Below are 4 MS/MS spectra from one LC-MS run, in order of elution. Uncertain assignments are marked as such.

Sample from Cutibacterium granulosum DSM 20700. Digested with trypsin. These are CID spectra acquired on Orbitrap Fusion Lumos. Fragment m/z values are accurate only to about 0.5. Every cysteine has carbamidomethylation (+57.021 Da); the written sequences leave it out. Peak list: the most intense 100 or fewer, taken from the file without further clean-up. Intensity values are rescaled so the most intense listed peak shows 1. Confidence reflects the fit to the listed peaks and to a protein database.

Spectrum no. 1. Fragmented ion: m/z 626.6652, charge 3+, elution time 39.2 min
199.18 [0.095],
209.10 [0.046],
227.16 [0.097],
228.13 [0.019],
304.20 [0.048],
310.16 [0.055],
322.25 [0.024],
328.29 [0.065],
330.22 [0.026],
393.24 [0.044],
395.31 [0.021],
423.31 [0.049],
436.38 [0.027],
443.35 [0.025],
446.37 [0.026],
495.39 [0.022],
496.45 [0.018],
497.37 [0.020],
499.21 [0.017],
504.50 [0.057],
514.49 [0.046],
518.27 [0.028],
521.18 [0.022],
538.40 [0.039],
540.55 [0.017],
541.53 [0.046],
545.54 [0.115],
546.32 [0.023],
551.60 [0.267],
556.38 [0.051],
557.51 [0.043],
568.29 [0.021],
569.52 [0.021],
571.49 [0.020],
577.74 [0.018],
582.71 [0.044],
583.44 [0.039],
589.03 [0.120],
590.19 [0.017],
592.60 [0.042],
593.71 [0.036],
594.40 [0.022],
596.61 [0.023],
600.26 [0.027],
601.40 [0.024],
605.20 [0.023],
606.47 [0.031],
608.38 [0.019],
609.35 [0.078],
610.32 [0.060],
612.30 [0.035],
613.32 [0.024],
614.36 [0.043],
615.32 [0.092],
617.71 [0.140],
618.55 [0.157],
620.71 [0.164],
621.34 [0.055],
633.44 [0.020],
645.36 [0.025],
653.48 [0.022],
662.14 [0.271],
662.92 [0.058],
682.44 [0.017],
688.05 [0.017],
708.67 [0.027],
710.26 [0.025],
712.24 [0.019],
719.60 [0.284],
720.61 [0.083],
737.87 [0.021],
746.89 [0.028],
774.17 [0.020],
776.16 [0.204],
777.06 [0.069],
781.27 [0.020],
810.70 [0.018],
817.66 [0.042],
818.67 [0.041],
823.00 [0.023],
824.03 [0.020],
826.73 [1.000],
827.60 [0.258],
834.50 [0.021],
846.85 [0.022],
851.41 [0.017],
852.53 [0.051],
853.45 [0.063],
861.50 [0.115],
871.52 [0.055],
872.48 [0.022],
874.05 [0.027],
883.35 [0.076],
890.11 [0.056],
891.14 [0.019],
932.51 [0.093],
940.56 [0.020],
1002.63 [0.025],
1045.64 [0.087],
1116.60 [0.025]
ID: LLTIN[+0.9840]GTHRPEWFHR
Confidence in the match: confident, 98%
Next best: nothing close
PTMs: deamidation on N5; Formula: C86H128N26O22; Mass error: +2.2 ppm; Species: Cutibacterium granulosum
Assigned peaks: 826.73 y_13(2+), 719.60 y_11(2+), 662.14 y_10(2+), 551.60 y_13(3+), 776.16 y_12(2+), 620.71 precursor-H2O(3+), 617.71 b_11(2+), 589.03 y_14(3+), 227.16 b_2, 199.18 a_2, 328.29 b_3, 853.45 y_6-H2O, 871.52 y_6, 556.38 b_5, 645.36 y_4, 872.48 y_6 M+1

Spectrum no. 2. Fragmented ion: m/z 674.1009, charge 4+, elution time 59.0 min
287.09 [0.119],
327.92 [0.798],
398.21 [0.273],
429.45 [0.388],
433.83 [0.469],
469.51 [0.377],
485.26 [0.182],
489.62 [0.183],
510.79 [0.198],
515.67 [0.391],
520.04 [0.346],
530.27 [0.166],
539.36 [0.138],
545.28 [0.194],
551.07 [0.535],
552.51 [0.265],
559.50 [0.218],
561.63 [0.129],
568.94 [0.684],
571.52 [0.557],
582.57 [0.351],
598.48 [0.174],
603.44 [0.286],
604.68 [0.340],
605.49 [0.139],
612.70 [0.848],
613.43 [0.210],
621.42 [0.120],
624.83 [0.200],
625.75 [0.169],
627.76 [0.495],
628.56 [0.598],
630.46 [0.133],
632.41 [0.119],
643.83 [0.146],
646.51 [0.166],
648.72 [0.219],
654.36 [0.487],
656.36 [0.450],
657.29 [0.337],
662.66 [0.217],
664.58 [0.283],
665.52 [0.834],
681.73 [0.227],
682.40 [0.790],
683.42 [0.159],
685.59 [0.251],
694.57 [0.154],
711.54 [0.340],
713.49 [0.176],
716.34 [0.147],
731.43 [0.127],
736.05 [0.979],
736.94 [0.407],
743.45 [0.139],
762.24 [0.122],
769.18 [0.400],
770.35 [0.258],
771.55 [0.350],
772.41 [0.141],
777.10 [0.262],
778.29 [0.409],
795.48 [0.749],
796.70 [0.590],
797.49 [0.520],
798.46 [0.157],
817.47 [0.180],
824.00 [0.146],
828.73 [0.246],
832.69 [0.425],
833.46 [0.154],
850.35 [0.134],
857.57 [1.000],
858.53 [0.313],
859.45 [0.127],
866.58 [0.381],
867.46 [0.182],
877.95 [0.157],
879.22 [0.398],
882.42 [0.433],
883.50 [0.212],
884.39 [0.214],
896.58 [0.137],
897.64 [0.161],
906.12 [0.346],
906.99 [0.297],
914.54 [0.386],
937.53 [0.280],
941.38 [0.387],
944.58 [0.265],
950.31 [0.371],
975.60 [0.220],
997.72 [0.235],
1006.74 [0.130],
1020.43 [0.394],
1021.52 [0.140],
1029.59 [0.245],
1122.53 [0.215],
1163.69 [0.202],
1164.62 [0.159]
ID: PANTNALIAATNATDIPNDHFAALTR
Confidence in the match: fairly confident, 90%
Next best: nothing close
PTMs: none; Formula: C116H185N35O39; Mass error: +6.5 ppm
Assigned peaks: 736.05 y_13(2+), 612.70 b_13(2+), 682.40 b_7, 795.48 b_8, 882.42 b_18(2+), 879.22 y_16(2+), 914.54 y_17(2+), 866.58 b_9, 950.31 y_18(2+), 771.55 y_14(2+), 711.54 b_15-H2O(2+), 937.53 b_10, 777.10 b_16(2+), 685.59 y_12(2+), 828.73 y_15(2+), 867.46 b_9 M+1, 683.42 b_7 M+1, 1006.74 y_19(2+)

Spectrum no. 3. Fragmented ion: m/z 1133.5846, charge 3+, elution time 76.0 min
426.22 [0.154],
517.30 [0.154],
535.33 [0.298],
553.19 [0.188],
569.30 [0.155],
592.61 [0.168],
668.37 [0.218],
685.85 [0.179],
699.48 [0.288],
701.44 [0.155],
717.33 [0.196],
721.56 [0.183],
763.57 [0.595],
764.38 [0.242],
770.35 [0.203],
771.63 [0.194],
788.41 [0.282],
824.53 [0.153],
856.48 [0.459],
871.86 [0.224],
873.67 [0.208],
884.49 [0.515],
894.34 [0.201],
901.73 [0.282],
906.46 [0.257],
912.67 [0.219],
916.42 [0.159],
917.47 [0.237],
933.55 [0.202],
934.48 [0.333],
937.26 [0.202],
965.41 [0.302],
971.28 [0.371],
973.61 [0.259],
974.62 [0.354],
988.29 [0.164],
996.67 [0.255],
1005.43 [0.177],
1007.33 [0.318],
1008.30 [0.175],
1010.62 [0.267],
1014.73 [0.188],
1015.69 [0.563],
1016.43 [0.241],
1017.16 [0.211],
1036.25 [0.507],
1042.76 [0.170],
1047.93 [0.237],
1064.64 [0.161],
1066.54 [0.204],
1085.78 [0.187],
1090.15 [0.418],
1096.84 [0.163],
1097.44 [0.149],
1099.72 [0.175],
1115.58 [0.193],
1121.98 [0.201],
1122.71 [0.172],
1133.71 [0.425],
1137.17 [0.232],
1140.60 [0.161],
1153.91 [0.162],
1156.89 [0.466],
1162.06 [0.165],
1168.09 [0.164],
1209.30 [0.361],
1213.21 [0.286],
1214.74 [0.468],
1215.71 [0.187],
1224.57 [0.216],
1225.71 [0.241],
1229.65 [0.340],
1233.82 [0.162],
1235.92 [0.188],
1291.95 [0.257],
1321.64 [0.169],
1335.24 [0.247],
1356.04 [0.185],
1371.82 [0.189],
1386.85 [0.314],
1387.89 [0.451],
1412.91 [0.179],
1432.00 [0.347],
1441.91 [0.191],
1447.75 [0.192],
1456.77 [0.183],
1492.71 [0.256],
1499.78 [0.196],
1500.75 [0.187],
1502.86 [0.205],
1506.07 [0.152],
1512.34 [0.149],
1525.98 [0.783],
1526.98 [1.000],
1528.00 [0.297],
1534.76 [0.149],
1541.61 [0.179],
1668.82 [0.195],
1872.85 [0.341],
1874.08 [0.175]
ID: VDTNTNQQLAASQGIMSLPTIQIWQ[+0.9840]DGQIVK
Confidence in the match: tentative, 55%
Next best: VDTNTNQQLAASQGIMSLPTIQIWQDGQ[+0.9840]IVK, doubtful, 25%
Same sequence; the site is what is uncertain.
Assigned peaks (top candidate): 1526.98 y_13, 884.49 b_8-NH3, 1036.25 b_20(2+), 1156.89 b_22(2+), 974.62 y_8, 1872.85 b_18, 1528.00 y_13 M+1, 1213.21 b_23(2+), 788.41 y_7, 996.67 b_9-H2O, 1225.71 b_12-H2O, 937.26 b_18(2+), 1371.82 b_13, 1014.73 y_18(2+) or b_9, 1085.78 b_10, 1456.77 b_27(2+), 1412.91 y_12-NH3

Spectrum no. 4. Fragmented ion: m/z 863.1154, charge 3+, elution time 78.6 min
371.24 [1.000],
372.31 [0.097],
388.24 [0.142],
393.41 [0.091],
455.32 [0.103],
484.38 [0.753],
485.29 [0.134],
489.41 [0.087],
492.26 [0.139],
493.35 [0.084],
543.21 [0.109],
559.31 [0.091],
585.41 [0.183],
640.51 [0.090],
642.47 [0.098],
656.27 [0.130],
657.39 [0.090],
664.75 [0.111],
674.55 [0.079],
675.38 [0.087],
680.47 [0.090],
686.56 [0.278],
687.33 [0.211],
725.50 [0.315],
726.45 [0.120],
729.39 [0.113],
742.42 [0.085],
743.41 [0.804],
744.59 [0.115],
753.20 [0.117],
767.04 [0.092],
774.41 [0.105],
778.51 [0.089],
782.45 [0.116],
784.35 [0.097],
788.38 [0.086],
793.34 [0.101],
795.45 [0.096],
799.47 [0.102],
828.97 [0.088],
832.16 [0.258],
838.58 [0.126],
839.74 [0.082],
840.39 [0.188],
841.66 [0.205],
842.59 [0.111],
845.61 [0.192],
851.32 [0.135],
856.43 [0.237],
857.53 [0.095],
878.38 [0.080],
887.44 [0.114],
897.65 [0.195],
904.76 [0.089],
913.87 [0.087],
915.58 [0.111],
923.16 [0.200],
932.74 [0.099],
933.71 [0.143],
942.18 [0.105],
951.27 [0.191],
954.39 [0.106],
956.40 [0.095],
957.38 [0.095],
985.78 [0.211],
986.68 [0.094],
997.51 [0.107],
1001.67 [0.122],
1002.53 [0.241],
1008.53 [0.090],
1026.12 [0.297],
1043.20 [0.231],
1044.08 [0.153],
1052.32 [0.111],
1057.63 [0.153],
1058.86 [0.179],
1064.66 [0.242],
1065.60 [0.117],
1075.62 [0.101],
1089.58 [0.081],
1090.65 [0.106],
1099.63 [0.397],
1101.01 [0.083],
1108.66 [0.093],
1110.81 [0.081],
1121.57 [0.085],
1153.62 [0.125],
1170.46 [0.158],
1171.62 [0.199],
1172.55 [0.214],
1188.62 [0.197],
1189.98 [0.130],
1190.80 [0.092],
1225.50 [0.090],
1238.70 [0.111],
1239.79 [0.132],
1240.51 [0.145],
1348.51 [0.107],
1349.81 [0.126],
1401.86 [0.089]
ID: N[+0.9840]GQNLEMTISVPMTAAALGTTIPVR at M+1
Confidence in the match: fairly confident, 85%
Next best: nothing close
PTMs: deamidation on N1; Formula: C110H188N30O37S2; Species: Cutibacterium granulosum
Assigned peaks: 371.24 y_3, 743.41 y_7, 484.38 y_4, 1099.63 b_22-H2O(2+), 725.50 y_7-H2O, 686.56 y_6, 1002.53 b_9, 1188.62 b_11, 951.27 b_19(2+), 585.41 y_5, 485.29 y_4 M+1, 838.58 y_8-H2O, 1001.67 b_20(2+), 744.59 y_7 M+1, 1052.32 b_21(2+), 372.31 y_3 M+1, 1108.66 b_22(2+), 788.38 b_7, 839.74 y_8-H2O M+1, 1089.58 b_10